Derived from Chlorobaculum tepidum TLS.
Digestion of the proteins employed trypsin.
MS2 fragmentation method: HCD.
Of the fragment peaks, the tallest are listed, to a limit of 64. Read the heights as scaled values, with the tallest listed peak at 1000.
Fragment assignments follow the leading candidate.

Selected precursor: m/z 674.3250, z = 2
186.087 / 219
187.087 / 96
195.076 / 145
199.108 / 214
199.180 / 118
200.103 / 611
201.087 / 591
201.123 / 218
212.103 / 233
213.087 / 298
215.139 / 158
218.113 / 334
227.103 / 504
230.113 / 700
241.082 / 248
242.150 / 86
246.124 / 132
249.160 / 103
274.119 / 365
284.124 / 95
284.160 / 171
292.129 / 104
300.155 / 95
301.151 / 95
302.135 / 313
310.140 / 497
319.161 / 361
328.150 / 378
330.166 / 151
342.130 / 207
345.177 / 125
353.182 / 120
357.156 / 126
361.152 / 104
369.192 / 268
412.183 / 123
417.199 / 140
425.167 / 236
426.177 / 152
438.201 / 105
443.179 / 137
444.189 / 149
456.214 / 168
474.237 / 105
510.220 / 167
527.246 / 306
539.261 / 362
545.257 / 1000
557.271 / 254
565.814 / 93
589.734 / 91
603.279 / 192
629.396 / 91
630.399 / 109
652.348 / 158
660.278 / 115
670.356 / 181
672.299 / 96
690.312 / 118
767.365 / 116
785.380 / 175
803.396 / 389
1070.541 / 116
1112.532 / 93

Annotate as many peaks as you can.
200.103 → y(2)-18
201.087 → y(2)-17
201.123 → b(2)
218.113 → y(2)
301.151 → y(3)-18
302.135 → y(3)-17
310.140 → internal-PET-18
319.161 → y(3)
328.150 → internal-PET
330.166 → internal-TLD
342.130 → internal-DPE
361.152 → internal-SWS
369.192 → b(3)-18
417.199 → internal-STLD
443.179 → internal-DPET
474.237 → b(4)
527.246 → y(5)-18
545.257 → y(5)
557.271 → b(5)-18
660.278 → y(6)
670.356 → b(6)-18
785.380 → b(7)-18
803.396 → b(7)
1112.532 → b(10)-18

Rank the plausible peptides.
LSWSTLDPETQA - 0.99

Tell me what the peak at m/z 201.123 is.
At m/z 201.123: b(2), corresponding to the first 2 residues (LS), charge 1+.

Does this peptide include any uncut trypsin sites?
No, none.